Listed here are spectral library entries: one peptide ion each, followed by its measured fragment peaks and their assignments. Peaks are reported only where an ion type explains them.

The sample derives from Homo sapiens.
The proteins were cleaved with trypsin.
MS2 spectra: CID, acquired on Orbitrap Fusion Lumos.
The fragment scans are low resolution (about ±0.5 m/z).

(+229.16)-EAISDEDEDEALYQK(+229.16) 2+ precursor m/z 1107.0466
359.2 = 0.19 (b1)
376.3 = 0.13 (y1)
430.3 = 0.21 (b2)
543.5 = 0.14 (b3)
667.4 = 0.57 (y3)
745.4 = 0.95 (b5)
746.5 = 0.10 (b5 iso1)
780.6 = 0.25 (y4)
851.5 = 0.26 (y5)
874.5 = 0.21 (b6)
962.7 = 0.25 (y6-18)
980.6 = 1.00 (y6)
981.6 = 0.16 (y6 iso1)
989.5 = 0.91 (b7)
990.6 = 0.10 (b7 iso1)
1095.6 = 0.18 (y7)
1098.0 = 0.15 (prec-18^2+)
1118.5 = 0.15 (b8)
1224.5 = 0.90 (y8)
1233.6 = 0.88 (b9)
1339.8 = 0.22 (y9)
1362.6 = 0.31 (b10)
1433.5 = 0.37 (b11)
1468.7 = 0.60 (y10)
1546.7 = 0.26 (b12)
1583.8 = 0.17 (y11)
1670.8 = 0.43 (y12)
1709.7 = 0.16 (b13)
1837.9 = 0.13 (b14)
Certainty: high

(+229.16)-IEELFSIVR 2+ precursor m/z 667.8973
257.1 = 0.08 (y2-17)
315.3 = 0.12 (a1)
343.3 = 0.26 (b1)
444.2 = 0.09 (a2)
472.3 = 0.39 (b2)
474.5 = 0.21 (y4)
573.4 = 0.11 (a3)
601.4 = 0.57 (b3)
602.4 = 0.08 (b3 iso1)
621.4 = 0.16 (y5)
658.9 = 0.63 (prec-18^2+)
714.5 = 0.50 (b4)
715.5 = 0.06 (b4 iso1)
734.4 = 0.61 (y6)
833.5 = 0.06 (a5)
845.5 = 0.08 (y7-18)
861.5 = 0.38 (b5)
863.5 = 0.67 (y7)
930.5 = 0.41 (b6-18)
948.6 = 0.61 (b6)
974.6 = 0.06 (y8-18)
992.6 = 1.00 (y8)
993.5 = 0.08 (y8 iso1)
1061.6 = 0.38 (b7)
1160.7 = 0.63 (b8)
1161.7 = 0.06 (b8 iso1)
Certainty: high

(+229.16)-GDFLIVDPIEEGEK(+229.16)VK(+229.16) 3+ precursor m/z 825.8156
376.3 = 0.04 (y1)
402.3 = 0.05 (b2)
403.2 = 0.01 (b2 iso1)
475.3 = 0.02 (y2)
509.8 = 0.04 (y5^2+)
549.3 = 0.02 (b3)
574.3 = 0.04 (y6^2+)
639.0 = 0.03 (y7^2+)
662.4 = 0.07 (b4)
663.4 = 0.03 (b4 iso1)
744.2 = 1.00 (y9^2+)
775.4 = 0.07 (b5)
776.5 = 0.03 (b5 iso1)
801.7 = 0.06 (y10^2+)
832.6 = 0.02 (y3)
851.2 = 0.04 (y11^2+)
874.5 = 0.04 (b6)
875.6 = 0.02 (b6 iso1)
907.8 = 0.04 (y12^2+)
989.5 = 0.36 (b7)
990.6 = 0.21 (b7 iso1)
1001.3 = 0.03 (b14^2+)
1037.9 = 0.12 (y14^2+)
1147.7 = 0.02 (y6)
1328.8 = 0.03 (b10)
1329.7 = 0.02 (b10 iso1)
Certainty: high